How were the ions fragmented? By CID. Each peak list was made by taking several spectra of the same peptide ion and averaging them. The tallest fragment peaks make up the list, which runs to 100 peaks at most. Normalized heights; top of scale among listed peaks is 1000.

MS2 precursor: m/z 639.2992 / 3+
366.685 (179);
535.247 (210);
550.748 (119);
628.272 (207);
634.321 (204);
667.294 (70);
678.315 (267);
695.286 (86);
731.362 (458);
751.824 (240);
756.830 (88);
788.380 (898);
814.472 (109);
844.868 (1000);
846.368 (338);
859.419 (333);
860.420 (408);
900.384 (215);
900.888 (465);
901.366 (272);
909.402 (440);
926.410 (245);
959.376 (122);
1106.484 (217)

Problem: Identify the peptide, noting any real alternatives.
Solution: VQWM[Oxidation]HIDMAGPVWSDK
Reliability: 0.90
Alternative assignments: VQW[Oxidation]MHIDMAGPVWSDK [0.10]
These differ only in where the modification sits.

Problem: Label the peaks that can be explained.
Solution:
535.25,y(4)
634.32,y(5)
678.32,y(12)++
731.36,y(6)
751.82,y(13)++
788.38,y(7)
844.87,y(14)++
859.42,y(8)
900.38,y(15)-NH3++
926.41,b(7)

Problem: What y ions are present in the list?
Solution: y4, y5, y6, y7, y8, y12, y13 and y14.

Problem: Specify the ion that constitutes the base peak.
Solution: The peak at m/z 844.868 is y(14)++: the last 14 residues (WMHIDMAGPVWSDK), charge 2+.

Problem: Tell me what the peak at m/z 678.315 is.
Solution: The signal at m/z 678.315 corresponds to y(12)++, namely the last 12 residues (HIDMAGPVWSDK), charge 2+.

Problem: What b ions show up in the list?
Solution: b7.